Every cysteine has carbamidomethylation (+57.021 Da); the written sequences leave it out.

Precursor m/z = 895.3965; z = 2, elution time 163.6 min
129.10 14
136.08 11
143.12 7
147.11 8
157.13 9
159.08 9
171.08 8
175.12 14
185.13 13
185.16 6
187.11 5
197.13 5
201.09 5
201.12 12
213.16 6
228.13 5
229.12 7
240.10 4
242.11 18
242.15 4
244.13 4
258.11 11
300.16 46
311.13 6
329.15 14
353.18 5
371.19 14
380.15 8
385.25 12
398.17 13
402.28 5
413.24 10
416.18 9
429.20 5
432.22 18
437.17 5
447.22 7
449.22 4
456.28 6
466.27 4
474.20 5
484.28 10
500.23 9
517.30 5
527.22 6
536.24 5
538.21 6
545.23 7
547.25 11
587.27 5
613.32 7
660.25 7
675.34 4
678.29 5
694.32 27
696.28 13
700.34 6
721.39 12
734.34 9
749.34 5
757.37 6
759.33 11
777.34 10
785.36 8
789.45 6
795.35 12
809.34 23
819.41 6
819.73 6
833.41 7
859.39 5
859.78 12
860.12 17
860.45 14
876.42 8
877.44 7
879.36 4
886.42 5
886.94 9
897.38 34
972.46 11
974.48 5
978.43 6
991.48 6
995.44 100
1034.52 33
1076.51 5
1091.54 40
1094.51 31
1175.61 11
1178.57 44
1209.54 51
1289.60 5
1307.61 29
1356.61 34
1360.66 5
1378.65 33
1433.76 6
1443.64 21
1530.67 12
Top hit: ASTSSFDVVSDFDRQE
Est. probability: 0.99
Modified residues: none
Formula: C75H112N20O31
Precursor error: -1.0 ppm
Backbone bonds with an ion: 11 of 15
Neutral mass: 1788.778 Da
Stretches of unproven order: A1-S2, V9-S10, R14-E16
Interpreted peaks: 432.22: y3 | 547.25: y4 | 694.32: y5 | 809.34: y6 | 995.44: y8 | 1094.51: y9 | 1209.54: y10 | 1356.61: y11 | 1443.64: y12 | 1530.67: y13 | 159.08: b2 | 696.28: b7 | 795.35: b8 | 258.11: y2-H2O | 242.11: b3-H2O | 329.15: b4-H2O | 416.18: b5-H2O | 777.34: b8-H2O | 437.17: internal-SSFD

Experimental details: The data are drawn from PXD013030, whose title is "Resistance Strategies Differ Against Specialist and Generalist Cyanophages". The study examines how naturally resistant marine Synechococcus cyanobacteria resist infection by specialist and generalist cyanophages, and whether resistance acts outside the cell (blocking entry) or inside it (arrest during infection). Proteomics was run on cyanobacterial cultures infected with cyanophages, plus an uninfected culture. Conditions of this sample: organism: Synechococcus; treatment: cyanophage infection. Enzyme used for proteolysis: trypsin. Mass spectrometer: Q Exactive. Fragmentation method: HCD.